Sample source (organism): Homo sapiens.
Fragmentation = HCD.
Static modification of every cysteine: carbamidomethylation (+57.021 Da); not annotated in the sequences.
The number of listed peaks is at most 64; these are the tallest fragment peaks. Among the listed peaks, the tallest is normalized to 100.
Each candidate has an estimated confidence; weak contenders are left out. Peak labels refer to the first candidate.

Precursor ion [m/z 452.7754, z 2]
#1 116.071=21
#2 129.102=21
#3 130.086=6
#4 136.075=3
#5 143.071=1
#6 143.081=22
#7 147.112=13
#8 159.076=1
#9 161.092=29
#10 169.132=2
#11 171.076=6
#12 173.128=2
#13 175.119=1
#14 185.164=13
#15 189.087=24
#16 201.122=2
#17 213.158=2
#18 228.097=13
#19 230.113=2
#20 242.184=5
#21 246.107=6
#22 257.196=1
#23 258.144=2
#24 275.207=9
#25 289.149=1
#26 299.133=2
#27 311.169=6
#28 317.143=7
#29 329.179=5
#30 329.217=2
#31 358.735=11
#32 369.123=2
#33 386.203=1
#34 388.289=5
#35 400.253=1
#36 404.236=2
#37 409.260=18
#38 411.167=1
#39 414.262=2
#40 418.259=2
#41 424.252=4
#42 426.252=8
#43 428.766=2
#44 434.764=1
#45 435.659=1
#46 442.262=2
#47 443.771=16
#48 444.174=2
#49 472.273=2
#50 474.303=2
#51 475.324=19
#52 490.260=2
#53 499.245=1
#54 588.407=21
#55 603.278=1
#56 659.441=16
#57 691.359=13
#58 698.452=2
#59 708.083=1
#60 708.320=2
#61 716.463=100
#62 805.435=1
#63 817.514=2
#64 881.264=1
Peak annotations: 129.102 (y1-H2O), 130.086 (y1-NH3), 147.112 (y1), 159.076 (internal-TG), 161.092 (a2), 171.076 (b2-H2O), 173.128 (internal-LS-CO), 189.087 (b2), 201.122 (internal-LS), 228.097 (b3-H2O), 230.113 (internal-TGA), 242.184 (internal-LK), 246.107 (b3), 257.196 (y2-H2O), 275.207 (y2), 289.149 (a4), 299.133 (b4-H2O), 317.143 (b4), 329.179 (internal-GALS), 329.217 (internal-SLK), 358.735 (y7^2+), 388.289 (y3), 400.253 (y8-H2O^2+), 409.260 (y8^2+), 443.771 (prec-H2O^2+), 475.324 (y4), 499.245 (b6-H2O), 588.407 (y5), 659.441 (y6), 698.452 (y7-H2O), 716.463 (y7), 817.514 (y8)
Matches: {"STGALSLKK": 0.99}
Formula: C39H73N11O13; Theoretical neutral mass: 903.5389 Da; Error: -3.0 ppm; Explained intensity: 74%; Order not shown by the fragments: none